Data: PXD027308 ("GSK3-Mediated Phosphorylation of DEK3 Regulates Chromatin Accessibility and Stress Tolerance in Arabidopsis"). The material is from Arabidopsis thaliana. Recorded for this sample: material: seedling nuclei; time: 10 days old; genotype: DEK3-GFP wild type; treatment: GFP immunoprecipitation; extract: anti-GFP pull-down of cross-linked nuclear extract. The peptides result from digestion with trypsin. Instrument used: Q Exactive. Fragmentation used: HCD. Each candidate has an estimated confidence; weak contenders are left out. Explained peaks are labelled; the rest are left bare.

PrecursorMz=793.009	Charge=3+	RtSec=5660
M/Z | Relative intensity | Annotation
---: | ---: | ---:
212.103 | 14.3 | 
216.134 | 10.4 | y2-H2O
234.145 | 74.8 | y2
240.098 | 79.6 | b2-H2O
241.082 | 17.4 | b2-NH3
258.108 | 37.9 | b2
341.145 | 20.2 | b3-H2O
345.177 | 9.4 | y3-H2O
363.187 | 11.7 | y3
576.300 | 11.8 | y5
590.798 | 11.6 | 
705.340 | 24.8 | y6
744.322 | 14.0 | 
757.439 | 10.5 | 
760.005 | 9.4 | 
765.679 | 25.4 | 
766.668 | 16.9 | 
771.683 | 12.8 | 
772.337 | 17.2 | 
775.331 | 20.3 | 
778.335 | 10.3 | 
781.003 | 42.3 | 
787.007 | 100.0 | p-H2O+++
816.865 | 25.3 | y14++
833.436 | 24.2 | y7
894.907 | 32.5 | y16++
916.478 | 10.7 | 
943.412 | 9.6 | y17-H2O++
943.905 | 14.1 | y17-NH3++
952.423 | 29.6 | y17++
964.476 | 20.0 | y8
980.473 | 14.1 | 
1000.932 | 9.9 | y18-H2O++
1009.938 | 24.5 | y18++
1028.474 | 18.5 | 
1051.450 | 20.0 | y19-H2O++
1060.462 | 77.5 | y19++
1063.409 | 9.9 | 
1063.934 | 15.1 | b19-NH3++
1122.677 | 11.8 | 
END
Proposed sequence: EQTDDGVSVEDTVMKENVESK, carrying a potassium ion in place of a proton (+37.956 Da) at an undetermined site (confidence 0.90)